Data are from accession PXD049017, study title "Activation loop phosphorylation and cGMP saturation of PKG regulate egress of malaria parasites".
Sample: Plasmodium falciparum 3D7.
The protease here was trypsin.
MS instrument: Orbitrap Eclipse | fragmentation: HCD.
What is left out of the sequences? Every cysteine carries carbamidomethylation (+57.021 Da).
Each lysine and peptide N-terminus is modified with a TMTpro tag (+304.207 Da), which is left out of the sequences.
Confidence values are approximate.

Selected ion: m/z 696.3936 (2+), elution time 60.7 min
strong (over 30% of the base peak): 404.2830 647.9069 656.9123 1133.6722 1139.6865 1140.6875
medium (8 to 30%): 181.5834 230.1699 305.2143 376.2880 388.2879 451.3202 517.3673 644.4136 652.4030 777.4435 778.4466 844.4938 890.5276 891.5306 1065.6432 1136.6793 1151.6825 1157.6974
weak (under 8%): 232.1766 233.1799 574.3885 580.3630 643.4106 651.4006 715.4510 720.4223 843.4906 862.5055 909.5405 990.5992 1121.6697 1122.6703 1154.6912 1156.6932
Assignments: tag ion = 305.2143, a_1 = 376.2880, b_1 = 404.2830, y_1 = 451.3202, b_2 = 517.3673, b_3 = 574.3885, y_2 = 580.3630, b_4-H3PO4 = 643.4106, y_3 = 651.4006, y_4-H3PO4 = 720.4223, y_5-H3PO4 = 777.4435, b_6-H3PO4 = 843.4906, y_6-H3PO4 = 890.5276
Hits:
1. VIGS(+79.97)AEK (confidence 99%)
Precursor error: +0.6 ppm
Matched intensity: 31%
Backbone bonds with an ion: 6 of 6
Observed mass: 1390.773 Da
Stretches of unproven order: none